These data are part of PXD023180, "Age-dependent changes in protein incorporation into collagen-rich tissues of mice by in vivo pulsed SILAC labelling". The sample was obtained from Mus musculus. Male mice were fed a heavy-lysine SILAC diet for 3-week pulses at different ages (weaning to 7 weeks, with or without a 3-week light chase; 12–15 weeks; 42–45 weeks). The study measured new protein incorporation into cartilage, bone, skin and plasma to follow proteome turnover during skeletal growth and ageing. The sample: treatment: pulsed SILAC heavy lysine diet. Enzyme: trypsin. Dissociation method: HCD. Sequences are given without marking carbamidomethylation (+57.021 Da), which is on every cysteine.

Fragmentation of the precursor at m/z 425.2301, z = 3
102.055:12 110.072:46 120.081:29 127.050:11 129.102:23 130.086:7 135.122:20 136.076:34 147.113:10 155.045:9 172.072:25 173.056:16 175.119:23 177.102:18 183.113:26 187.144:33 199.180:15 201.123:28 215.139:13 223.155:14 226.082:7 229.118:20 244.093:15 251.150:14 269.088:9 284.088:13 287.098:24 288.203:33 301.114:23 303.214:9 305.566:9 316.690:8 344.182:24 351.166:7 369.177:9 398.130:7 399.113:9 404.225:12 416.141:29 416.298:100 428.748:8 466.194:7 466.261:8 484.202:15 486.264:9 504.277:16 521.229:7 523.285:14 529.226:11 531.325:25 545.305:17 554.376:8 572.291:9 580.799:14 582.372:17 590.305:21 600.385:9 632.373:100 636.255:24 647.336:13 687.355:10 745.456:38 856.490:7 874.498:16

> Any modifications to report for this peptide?
No, nothing to report.

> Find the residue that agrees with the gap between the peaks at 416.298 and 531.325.
Peak-to-peak difference 115.027; matches aspartate (D), residue mass 115.027.

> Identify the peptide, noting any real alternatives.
{"LDGNEITDLRK": "99%"}

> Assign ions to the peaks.
147.113 (y1) | 303.214 (y2) | 416.298 (y3) | 531.325 (y4) | 632.373 (y5) | 316.690 (y5 2+) | 745.456 (y6) | 874.498 (y7) | 523.285 (y9 2+) | 580.799 (y10 2+) | 229.118 (b2) | 529.226 (b5) | 129.102 (y1-H2O) | 130.086 (y1-NH3) | 856.490 (y7-H2O) | 428.748 (y7-H2O 2+) | 486.264 (y8-NH3 2+) | 572.291 (y10-NH3 2+) | 201.123 (a2) | 287.098 (internal DGN) | 301.114 (internal GNE) | 344.182 (internal EIT) | 416.141 (internal DGNE) | 102.055 (Imm-E)

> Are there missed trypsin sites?
1, located after R10.

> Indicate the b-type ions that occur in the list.
b2 and b5.

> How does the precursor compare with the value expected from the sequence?
The computed m/z is 425.2297; the error is therefore +0.9 ppm.

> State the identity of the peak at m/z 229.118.
The ion b2 accounts for m/z 229.118: the first 2 residues (LD), charge 1+.